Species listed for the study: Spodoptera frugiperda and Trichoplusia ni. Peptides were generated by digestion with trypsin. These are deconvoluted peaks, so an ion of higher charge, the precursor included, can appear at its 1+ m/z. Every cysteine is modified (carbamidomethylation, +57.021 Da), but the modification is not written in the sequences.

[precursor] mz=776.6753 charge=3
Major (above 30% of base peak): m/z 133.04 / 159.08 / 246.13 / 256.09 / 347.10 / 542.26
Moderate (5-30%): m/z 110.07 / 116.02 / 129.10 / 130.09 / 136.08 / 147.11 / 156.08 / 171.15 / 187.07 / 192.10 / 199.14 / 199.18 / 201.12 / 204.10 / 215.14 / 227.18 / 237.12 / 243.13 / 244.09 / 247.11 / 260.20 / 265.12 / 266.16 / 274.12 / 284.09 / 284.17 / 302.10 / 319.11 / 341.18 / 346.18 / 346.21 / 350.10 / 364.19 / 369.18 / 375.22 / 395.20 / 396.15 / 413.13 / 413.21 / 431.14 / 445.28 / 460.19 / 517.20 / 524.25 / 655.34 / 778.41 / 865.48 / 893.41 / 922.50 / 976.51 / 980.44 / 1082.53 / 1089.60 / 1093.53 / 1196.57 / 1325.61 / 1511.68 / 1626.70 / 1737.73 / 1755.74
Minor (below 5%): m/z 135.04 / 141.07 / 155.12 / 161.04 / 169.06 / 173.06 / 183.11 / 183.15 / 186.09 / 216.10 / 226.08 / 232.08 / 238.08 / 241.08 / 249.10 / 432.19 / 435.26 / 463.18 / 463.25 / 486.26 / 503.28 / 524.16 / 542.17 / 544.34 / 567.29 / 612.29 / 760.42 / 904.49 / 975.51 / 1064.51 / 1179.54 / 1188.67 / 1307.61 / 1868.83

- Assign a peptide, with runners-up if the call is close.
  DACIIEN[+0.9840]GEENCGPLIEEHK, high, 98%

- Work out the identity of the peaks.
    110.07 imm. H
  129.10 y1-H2O
  130.09 y1-NH3
  133.04 imm. C(cam)
  147.11 y1
  159.08 a2
  169.06 b2-H2O
  187.07 b2
  266.16 y2-H2O
  284.09 int EN[+0.9840]G-H2O
  284.17 y2
  302.10 int EN[+0.9840]G
  319.11 a3
  347.10 b3
  395.20 y3-H2O
  396.15 int EEH
  413.21 y3
  431.14 int EN[+0.9840]GE
  432.19 a4
  460.19 b4
  524.25 y4-H2O
  542.26 y4
  655.34 y5
  865.48 y7
  904.49 y8-H2O
  922.50 y8
  1064.51 y9-H2O
  1082.53 y9
  1179.54 y10-NH3
  1196.57 y10
  1307.61 y11-H2O
  1325.61 y11
  1511.68 y13
  1626.70 y14
  1737.73 y15-H2O
  1755.74 y15
  1868.83 y16